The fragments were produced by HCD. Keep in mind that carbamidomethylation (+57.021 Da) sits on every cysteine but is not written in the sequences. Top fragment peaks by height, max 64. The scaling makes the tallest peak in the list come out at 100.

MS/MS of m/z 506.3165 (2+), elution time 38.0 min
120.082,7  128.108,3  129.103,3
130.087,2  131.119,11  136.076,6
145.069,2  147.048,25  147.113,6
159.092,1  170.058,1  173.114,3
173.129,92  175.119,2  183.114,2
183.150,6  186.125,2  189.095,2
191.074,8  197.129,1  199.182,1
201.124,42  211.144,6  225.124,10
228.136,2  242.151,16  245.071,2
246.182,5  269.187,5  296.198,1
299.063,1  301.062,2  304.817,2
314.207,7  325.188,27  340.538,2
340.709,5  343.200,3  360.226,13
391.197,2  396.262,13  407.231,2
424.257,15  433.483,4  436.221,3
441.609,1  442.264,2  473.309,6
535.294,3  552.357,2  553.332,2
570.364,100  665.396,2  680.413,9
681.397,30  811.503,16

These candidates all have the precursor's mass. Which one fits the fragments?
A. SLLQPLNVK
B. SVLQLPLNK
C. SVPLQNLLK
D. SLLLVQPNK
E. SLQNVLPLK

A, which is SLLQPLNVK.

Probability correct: 0.99
Marked peaks:
y1-H2O	129.10
y1-NH3	130.09
y1	147.11
a2	173.13
b2-H2O	183.11
int PL-CO	183.15
b2	201.12
int PL	211.14
int LN	228.14
int LQ	242.15
y2	246.18
b3-H2O	296.20
b3	314.21
int PLN	325.19
y3-NH3	343.20
y3	360.23
b4-H2O	424.26
b4	442.26
y4	473.31
y5-NH3	553.33
y5	570.36
y6-NH3	681.40
y7	811.50